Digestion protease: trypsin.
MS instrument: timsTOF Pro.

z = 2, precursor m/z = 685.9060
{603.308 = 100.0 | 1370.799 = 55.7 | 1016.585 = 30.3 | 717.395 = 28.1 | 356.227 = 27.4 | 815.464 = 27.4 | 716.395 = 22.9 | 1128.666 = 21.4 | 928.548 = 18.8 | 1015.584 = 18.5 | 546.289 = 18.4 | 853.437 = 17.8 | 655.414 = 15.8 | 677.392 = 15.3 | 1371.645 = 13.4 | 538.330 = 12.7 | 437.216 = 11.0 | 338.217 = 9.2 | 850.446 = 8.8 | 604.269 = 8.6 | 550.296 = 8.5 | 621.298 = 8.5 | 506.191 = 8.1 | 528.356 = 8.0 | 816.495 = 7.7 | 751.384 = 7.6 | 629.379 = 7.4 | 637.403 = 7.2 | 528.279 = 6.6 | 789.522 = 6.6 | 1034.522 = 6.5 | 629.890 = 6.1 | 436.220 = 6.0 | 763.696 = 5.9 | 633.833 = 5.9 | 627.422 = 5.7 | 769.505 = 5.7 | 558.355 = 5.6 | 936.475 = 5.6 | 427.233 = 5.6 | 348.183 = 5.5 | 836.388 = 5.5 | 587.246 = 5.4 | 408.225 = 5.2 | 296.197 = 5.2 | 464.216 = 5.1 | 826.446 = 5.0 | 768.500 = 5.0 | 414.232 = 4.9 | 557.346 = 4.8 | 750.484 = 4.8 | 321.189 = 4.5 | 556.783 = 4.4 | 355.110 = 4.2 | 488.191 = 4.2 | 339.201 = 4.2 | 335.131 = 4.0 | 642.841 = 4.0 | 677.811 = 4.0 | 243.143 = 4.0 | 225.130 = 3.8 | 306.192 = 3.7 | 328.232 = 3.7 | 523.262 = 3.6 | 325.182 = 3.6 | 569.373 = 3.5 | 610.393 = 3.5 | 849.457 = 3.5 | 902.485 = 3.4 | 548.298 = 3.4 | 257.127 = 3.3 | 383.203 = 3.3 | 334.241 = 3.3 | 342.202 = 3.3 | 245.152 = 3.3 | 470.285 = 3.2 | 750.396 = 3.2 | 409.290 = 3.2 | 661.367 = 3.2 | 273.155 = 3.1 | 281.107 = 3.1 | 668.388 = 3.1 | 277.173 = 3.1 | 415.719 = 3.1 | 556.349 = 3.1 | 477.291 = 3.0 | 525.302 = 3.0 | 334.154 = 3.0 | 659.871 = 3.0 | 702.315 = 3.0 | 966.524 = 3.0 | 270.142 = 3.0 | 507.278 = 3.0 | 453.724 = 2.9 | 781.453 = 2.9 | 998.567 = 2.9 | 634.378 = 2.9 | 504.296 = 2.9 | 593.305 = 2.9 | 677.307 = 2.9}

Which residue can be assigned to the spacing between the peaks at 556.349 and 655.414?
Measured gap 99.065 versus residue mass 99.068: a match to valine (V).

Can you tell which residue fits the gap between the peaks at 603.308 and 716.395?
The difference is 113.087, which corresponds to leucine or isoleucine (L/I), residue mass 113.084.

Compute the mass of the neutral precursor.
The neutral mass is 1369.797 Da, from (m/z − 1.00728) × 2.

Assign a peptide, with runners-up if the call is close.
1. NKLSIVIGPTGSGK (confidence 99%)

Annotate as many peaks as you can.
546.289 y6, 603.308 y7, 716.395 y8, 815.464 y9, 928.548 y10, 1015.584 y11, 1128.666 y12, 243.143 b2, 356.227 b3, 556.349 b5, 655.414 b6, 768.500 b7, 273.155 y3-H2O, 528.279 y6-H2O, 338.217 b3-H2O, 339.201 b3-NH3, 538.330 b5-H2O, 637.403 b6-H2O, 750.484 b7-H2O, 328.232 a3, 627.422 a6, 677.392 precursor-NH3^2, 1370.799 precursor

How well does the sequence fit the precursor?
By calculation the m/z is 685.9037, which means an error of +3.3 ppm.

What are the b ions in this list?
b2, b3, b5, b6 and b7.